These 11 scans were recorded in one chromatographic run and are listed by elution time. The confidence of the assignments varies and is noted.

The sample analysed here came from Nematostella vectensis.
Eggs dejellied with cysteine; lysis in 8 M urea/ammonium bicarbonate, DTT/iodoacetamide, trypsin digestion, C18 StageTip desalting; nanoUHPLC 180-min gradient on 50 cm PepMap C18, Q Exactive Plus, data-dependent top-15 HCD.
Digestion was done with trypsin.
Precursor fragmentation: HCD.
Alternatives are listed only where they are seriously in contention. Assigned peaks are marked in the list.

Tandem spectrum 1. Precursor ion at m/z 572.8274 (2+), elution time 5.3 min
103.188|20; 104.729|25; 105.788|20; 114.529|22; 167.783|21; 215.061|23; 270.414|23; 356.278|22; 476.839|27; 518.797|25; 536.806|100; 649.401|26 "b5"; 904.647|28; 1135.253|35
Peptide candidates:
1. RHNKLSPHR (50%)

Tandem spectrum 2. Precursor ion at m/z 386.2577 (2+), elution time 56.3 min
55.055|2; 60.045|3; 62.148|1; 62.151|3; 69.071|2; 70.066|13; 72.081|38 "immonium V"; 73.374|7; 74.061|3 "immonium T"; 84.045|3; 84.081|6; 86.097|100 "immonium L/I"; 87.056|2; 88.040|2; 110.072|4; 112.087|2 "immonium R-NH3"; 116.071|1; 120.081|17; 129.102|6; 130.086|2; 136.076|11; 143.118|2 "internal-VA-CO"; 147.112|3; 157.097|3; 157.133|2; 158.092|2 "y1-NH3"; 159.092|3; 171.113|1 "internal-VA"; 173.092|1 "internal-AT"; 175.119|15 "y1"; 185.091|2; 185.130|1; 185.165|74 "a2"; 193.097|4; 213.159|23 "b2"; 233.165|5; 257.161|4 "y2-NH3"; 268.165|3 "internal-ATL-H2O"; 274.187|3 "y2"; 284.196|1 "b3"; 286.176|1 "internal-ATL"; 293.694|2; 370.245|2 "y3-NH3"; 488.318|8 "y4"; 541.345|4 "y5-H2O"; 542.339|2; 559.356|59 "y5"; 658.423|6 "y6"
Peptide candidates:
1. LVATLVR (80%)

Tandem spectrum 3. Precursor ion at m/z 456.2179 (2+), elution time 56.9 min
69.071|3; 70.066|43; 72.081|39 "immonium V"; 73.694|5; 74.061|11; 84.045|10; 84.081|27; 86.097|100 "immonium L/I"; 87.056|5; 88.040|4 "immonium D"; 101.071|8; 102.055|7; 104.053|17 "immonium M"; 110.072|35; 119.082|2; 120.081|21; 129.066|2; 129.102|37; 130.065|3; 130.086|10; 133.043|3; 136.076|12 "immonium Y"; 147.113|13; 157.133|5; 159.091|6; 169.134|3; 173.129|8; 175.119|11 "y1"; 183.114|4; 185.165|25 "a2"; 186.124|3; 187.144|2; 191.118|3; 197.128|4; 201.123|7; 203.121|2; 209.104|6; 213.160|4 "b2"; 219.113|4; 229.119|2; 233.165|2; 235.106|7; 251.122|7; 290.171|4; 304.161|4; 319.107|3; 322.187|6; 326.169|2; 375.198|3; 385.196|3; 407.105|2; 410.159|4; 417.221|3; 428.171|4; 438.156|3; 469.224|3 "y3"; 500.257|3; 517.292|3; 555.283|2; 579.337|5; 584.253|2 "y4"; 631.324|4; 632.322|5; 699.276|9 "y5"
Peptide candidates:
1. VIDDYMR (30%)

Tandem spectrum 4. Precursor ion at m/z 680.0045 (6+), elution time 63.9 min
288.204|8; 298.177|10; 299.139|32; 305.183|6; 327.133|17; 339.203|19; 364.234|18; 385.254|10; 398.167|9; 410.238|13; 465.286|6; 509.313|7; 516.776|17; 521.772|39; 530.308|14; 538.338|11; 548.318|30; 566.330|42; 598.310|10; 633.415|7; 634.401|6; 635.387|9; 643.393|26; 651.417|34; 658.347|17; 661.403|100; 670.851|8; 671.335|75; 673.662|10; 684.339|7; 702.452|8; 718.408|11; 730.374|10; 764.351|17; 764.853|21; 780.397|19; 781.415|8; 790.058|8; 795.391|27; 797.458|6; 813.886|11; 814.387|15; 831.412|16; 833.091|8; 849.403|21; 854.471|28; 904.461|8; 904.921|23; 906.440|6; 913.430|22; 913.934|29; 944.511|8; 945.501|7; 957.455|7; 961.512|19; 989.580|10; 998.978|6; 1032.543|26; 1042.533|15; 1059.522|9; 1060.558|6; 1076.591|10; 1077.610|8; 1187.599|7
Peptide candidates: not identified

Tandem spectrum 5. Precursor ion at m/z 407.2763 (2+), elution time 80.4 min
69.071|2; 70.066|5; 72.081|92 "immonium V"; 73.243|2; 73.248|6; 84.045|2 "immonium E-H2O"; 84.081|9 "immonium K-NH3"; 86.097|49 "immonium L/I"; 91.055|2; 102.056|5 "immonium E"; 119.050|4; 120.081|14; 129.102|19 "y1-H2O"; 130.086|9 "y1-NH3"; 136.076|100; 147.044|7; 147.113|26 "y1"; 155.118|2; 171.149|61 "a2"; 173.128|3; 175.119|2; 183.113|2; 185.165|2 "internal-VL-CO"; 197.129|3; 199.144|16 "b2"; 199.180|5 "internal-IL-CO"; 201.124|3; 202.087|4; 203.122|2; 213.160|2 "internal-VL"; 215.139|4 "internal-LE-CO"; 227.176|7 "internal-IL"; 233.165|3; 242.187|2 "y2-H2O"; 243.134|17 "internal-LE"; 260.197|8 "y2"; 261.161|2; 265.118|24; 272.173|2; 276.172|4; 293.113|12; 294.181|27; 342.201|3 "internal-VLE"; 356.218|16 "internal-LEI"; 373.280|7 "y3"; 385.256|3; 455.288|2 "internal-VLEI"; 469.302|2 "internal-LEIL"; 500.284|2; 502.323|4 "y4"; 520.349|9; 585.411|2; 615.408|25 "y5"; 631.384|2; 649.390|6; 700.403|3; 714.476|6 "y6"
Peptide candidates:
1. VVLEILK (95%)
PTMs: none
Elemental formula: C39H72N8O10
Error: +1.1 ppm
Cleavages seen: 6 of 6

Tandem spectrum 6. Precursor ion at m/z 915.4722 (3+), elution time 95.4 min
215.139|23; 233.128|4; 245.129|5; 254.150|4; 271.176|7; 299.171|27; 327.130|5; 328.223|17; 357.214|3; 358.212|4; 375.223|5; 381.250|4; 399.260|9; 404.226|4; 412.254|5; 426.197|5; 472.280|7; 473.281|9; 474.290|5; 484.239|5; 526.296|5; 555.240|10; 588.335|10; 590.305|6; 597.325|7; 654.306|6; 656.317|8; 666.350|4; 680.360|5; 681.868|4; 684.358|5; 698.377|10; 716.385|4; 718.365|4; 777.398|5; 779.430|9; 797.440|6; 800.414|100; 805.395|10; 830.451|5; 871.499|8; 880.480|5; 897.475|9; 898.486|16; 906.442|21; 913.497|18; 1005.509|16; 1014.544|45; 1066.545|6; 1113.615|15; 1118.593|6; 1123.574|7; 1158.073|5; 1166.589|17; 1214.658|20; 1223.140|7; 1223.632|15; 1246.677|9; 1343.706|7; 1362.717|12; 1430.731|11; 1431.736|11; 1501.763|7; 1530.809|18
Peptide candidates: not identified
Seems to contain ions of: TILASETVTIPDNVEVK, 2+, precursor 915.00. Ions: b2 215.139, b3 328.223, y3 375.223, b4 399.260, y4 474.290, y5 588.335, b7 716.385, y7 800.414, y8 913.497, y9 1014.544, y10 1113.615, y11 1214.658, y12 1343.706, y13 1430.731

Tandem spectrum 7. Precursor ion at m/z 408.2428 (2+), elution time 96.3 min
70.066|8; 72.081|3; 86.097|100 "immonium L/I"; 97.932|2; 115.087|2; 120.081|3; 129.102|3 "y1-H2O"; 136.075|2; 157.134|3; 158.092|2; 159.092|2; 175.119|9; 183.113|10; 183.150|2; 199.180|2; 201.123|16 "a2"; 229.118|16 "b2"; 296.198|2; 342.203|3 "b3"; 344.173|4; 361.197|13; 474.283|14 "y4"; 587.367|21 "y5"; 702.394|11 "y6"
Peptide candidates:
1. LDIGRNK (30%)

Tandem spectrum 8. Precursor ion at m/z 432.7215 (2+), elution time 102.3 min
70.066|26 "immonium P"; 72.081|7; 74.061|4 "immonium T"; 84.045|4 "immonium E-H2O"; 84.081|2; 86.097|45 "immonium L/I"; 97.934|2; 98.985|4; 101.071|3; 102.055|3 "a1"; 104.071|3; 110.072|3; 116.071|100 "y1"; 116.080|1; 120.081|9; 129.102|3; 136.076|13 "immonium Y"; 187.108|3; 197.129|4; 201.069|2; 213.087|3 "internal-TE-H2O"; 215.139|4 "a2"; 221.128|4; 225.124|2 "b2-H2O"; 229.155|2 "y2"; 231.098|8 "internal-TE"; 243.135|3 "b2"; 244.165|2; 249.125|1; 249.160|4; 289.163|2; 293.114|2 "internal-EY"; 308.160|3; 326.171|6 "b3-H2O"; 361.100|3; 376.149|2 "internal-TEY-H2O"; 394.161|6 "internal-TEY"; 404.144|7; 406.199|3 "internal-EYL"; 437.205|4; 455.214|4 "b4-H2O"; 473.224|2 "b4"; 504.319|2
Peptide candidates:
1. ELTEYLP (50%)

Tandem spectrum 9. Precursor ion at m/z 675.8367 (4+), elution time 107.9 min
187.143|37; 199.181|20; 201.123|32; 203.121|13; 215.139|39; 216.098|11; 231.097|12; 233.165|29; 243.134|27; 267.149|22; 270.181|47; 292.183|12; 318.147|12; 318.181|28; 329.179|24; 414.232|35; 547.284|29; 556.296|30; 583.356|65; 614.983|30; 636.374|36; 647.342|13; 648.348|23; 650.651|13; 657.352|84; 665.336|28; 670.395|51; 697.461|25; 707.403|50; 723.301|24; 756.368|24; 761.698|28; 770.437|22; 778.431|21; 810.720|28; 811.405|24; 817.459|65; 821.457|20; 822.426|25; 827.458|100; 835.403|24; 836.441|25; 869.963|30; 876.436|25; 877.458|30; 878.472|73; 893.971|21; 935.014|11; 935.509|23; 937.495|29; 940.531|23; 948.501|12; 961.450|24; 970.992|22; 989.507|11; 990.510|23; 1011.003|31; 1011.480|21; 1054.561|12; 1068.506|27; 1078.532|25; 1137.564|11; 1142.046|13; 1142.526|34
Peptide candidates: unassigned

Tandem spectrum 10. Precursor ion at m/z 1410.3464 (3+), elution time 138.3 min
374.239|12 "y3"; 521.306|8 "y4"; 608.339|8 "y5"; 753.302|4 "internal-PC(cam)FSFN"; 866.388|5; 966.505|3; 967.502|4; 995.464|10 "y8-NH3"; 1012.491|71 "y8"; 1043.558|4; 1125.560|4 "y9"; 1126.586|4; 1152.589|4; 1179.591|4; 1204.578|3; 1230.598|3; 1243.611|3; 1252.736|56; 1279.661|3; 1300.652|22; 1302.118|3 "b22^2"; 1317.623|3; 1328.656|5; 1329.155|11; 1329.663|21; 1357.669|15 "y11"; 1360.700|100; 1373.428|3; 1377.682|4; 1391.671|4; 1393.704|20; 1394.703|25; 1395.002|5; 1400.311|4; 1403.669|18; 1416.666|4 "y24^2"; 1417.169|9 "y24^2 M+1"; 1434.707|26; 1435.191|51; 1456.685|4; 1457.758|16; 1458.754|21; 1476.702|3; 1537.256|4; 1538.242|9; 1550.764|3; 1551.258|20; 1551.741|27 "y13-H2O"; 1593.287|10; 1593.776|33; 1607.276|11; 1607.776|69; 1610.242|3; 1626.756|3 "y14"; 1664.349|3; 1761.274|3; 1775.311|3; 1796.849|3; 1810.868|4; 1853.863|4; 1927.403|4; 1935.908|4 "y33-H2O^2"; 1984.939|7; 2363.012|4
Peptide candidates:
1. ILNRTNEELAQDAEAMEYLREIGPDTMIPC(cam)FSFNLK (90%)
PTMs: carbamidomethylation on C30
Elemental formula: C184H290N48O60S3
Error: -2.5 ppm
Cleavages seen: 8 of 35

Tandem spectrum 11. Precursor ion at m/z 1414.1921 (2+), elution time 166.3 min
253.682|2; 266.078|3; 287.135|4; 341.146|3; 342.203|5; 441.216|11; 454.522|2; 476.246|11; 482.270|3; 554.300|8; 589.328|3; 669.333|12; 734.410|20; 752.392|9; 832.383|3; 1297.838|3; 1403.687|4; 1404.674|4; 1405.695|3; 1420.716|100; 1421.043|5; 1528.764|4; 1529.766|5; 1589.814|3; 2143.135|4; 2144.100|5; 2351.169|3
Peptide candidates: not identified